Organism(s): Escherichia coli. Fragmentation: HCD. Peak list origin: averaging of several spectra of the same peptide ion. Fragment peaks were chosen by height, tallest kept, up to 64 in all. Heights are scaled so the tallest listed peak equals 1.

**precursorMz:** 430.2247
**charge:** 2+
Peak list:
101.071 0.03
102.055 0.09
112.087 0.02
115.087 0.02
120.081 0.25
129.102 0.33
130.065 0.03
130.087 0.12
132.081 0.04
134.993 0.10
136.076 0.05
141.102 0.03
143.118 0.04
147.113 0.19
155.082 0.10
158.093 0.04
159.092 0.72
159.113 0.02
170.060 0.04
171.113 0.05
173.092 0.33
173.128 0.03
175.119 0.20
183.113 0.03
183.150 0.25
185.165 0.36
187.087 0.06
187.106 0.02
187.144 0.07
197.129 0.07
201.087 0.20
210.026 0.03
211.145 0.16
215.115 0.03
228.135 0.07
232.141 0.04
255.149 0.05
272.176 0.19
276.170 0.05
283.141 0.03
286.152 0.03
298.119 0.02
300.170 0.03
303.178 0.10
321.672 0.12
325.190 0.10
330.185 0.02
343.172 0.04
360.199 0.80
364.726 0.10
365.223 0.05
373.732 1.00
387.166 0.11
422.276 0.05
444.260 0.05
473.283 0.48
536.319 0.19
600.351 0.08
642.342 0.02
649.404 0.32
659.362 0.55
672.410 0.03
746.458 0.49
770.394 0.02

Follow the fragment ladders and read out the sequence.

The 2+ precursor ion, m/z 430.2247, has neutral mass 858.435 Da.

Beginning at water plus a proton (19.018), read the y ions from the C-terminus:
y1 175.119: +156.101 = R
y2 232.141: +57.022 = G
y3 303.178: +71.037 = A
y4 360.199: +57.021 = G
y5 473.283: +113.084 = L/I
y6 659.362: +186.079 = W
The gap from the last y ion to the whole peptide (MH+) is 200.08, which corresponds to a gap that could be A + E, or C + P

Starting from a proton (1.007), the b series reads from the N-terminus:
b2 201.087: +200.080 = a gap that could be A + E, or C + P
b3 387.166: +186.079 = W

Result: <gap 200.080>WLGAGR, incomplete where a mass is shown. Read L as L or I.

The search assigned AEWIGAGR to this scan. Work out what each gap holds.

200.080: AE, 200.080 by calculation
The whole peptide comes to 858.435 Da, against 858.435 measured.

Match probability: 99%
Peaks accounted for:
mz,ion
175.119,y1
232.141,y2
303.178,y3
360.199,y4
473.283,y5
659.362,y6
330.185,y6++
201.087,b2
387.166,b3
158.093,y1-NH3
215.115,y2-NH3
286.152,y3-NH3
343.172,y4-NH3
642.342,y6-NH3
321.672,y6-NH3++
770.394,y7-H2O
173.092,a2
143.118,internal IG-CO
171.113,internal IG
272.176,internal WI-CO
300.170,internal WI
102.055,immonium E
112.087,immonium R-NH3
159.092,immonium W